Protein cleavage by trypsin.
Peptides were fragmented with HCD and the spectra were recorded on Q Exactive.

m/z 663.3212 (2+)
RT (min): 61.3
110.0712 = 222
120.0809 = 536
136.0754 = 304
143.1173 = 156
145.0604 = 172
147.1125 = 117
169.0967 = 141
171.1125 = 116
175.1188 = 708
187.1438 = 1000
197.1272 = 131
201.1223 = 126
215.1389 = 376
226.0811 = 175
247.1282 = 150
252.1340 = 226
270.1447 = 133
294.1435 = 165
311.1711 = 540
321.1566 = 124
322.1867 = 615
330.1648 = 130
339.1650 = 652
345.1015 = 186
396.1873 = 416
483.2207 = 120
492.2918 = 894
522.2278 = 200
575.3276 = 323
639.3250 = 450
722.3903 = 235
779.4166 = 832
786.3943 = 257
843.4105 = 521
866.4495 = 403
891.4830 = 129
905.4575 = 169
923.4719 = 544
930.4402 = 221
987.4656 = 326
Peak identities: F immonium at 120.0809, internal LG-28 at 143.1173, internal GS at 145.0604, internal LG at 171.1125, y1 at 175.1188, b2 at 226.0811, a3 at 311.1711, b3-18 at 321.1566, y2 at 322.1867, b3 at 339.1650, b4 at 396.1873, b5 at 483.2207, y4 at 492.2918, b6-18 at 522.2278, y5-64 at 575.3276, y5 at 639.3250, y7-64 at 779.4166, y6 at 786.3943, y7 at 843.4105, y8-64 at 866.4495, y9-64 at 923.4719, y8 at 930.4402, y9 at 987.4656
Top candidate: [-17.0265]-QNLGSGFM[+15.9949]GLFR
Confidence: very strong, 99%
PTMs: cyclisation to pyroglutamate on the N-terminus and oxidation on M8
Monoisotopic mass: 1324.6234 Da
Mass error: +3.3 ppm
Neutral mass: 1324.628 Da
Residues the ladder does not order: Q1-N2, G9-L10